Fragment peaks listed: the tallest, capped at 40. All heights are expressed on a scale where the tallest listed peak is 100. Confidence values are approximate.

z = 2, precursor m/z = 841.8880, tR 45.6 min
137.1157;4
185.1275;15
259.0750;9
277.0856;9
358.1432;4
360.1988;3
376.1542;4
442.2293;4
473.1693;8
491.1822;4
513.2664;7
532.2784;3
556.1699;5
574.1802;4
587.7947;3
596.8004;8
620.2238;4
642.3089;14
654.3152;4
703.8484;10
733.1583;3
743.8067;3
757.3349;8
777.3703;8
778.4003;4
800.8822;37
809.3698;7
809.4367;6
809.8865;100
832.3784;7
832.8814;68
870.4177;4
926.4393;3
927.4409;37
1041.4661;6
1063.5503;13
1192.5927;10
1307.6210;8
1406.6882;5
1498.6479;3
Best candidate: EM(+15.99)VDEK(+8.01)GLDEAAADR(+10.01) (very strong)
PTMs: oxidation on M2, a heavy SILAC label on K6 and a heavy SILAC label on R15
Formula: C54[13C]12H109N13[15N]6O29S
Theoretical neutral mass: 1681.7584 Da
Error: +1.8 ppm
Explained intensity: 82%
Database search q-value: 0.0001
From protein: histidine--tRNA ligase (HisRS, Q8IQX8)
Position in protein: 297-311
Precursor neutral mass: 1681.761 Da
Peaks accounted for:
137.1157;4 [n/a]
185.1275;15 [y(1)]
259.0750;9 [b(2)-H2O]
277.0856;9 [b(2)]
358.1432;4 [b(3)-H2O]
360.1988;3 [n/a]
376.1542;4 [b(3)]
442.2293;4 [y(4)]
473.1693;8 [b(4)-H2O]
491.1822;4 [b(4)]
513.2664;7 [y(5)]
532.2784;3 [y(10)++]
556.1699;5 [n/a]
574.1802;4 [n/a]
587.7947;3 [y(11)-H2O++]
596.8004;8 [y(11)++]
620.2238;4 [b(5)]
642.3089;14 [y(6)]
654.3152;4 [y(12)++]
703.8484;10 [y(13)++]
733.1583;3 [n/a]
743.8067;3 [n/a]
757.3349;8 [y(7)]
777.3703;8 [y(14)++]
778.4003;4 [n/a]
800.8822;37 [n/a]
809.3698;7 [n/a]
809.4367;6 [n/a]
809.8865;100 [precursor-CH4SO++]
832.3784;7 [n/a]
832.8814;68 [precursor-H2O++]
870.4177;4 [y(8)]
926.4393;3 [b(8)]
927.4409;37 [y(9)]
1041.4661;6 [b(9)]
1063.5503;13 [y(10)]
1192.5927;10 [y(11)]
1307.6210;8 [y(12)]
1406.6882;5 [y(13)]
1498.6479;3 [b(14)]

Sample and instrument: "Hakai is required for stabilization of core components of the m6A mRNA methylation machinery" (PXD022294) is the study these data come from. The sample comes from Drosophila melanogaster. Experimental condition: strain: S2R+; material: cells; silac mix: Hakai knockdown (heavy) vs lacZ control knockdown (light), forward. Cleavage enzyme: trypsin. How were the spectra acquired? On Q Exactive Plus, using HCD.